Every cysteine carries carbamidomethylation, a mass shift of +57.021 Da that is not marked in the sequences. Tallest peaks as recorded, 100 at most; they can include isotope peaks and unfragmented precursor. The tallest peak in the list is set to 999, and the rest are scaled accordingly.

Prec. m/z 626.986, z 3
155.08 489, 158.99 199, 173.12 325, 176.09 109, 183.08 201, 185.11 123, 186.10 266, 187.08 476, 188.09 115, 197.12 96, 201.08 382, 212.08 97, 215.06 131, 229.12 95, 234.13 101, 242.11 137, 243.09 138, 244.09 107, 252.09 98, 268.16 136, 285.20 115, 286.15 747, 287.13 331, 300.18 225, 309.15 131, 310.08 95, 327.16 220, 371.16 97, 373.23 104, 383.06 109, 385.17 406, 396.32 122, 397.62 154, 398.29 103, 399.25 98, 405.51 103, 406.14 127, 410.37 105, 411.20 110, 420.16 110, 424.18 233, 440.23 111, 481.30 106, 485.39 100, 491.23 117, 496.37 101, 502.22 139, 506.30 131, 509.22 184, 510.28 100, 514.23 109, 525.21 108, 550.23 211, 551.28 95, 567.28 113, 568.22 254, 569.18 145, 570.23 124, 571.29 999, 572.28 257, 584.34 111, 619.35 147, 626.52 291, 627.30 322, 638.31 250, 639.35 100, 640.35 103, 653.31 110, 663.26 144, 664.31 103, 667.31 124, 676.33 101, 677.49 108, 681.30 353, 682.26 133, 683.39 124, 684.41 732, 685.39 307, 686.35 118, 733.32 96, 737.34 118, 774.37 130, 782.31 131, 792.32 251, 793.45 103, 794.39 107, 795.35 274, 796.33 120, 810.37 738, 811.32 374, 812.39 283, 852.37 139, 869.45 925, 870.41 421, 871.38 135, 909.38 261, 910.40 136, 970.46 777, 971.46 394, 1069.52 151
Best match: GDK(+8)DGSLEVTGQLGEVMK(+8) - 99%
Modified residues: a heavy SILAC label on K3 and a heavy SILAC label on K18 | Share of listed intensity explained: 56% | Bond coverage: 15 of 17 | Source protein: Lon protease homolog, mitochondrial (LONP1, P36776) | Protein positions: 794-811 | Taxon: Homo sapiens | Neutral mass: 1877.936 Da
Fragment assignments:
mz,ion
155.08,y1
173.12,b2
268.16,y2-H2O
286.15,y2
309.15,b3
385.17,y3
406.14,b4-H2O or b8++
424.18,b4
514.23,y4
550.23,b6-H2O
551.28,b6-H2O isotope
568.22,b6
571.29,y5
572.28,y5 isotope
663.26,b7-H2O
667.31,y6-NH3
681.30,b7
682.26,b7 isotope
684.41,y6
685.39,y6 isotope
792.32,b8-H2O
793.45,b8-H2O isotope
794.39,y7-H2O
795.35,y7-NH3
796.33,y7-NH3 isotope
810.37,b8
811.32,b8 isotope
812.39,y7
852.37,y8-NH3
869.45,y8
870.41,y8 isotope
909.38,b9
910.40,b9 isotope
970.46,y9
971.46,y9 isotope
1069.52,y10

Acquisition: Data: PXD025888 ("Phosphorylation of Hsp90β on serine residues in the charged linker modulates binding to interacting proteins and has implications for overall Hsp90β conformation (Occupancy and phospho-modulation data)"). The sample analysed here came from Homo sapiens. The spectra were recorded on Orbitrap Fusion. Low-resolution MS/MS; allow 0.5 m/z on fragment masses.